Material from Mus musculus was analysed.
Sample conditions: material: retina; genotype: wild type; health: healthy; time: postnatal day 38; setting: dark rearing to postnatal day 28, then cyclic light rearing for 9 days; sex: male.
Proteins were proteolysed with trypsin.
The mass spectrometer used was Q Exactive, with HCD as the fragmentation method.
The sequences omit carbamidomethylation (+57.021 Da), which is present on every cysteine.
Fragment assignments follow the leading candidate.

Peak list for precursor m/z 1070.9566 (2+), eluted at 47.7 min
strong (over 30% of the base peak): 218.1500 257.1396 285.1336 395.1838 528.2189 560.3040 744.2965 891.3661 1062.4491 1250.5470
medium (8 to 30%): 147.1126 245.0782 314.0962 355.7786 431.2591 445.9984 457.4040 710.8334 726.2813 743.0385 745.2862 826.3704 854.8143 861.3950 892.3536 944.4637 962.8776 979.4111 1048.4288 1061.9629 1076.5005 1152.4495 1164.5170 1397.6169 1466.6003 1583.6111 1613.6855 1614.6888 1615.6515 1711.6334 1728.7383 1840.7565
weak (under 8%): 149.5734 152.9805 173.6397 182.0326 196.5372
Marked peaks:
y_1	147.1126
y_2	218.1500
y_4	431.2591
y_5	560.3040
y_8	861.3950
y_10	1076.5005
y_12	1250.5470
y_13	1397.6169
y_15	1613.6855
y_16	1728.7383
b_2	285.1336
b_4	528.2189
b_6	744.2965
b_7	891.3661
b_10	1152.4495
b_13	1466.6003
b_3-H2O	395.1838
b_6-H2O	726.2813
a_2	257.1396
precursor-H2O^2+	1061.9629
precursor-NH3^2+	1062.4491
int(ED)	245.0782
y_15 iso1	1614.6888
Call: HFQDSEFSSSQGEDENVAK (99%)
Chemical formula: C89H129N25O37
Bonds covered: 13 of 18
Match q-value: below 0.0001
Source protein: Soluble lamin-associated protein of 75 kDa (Fam169a, Q5XG69)
Residues: 339-357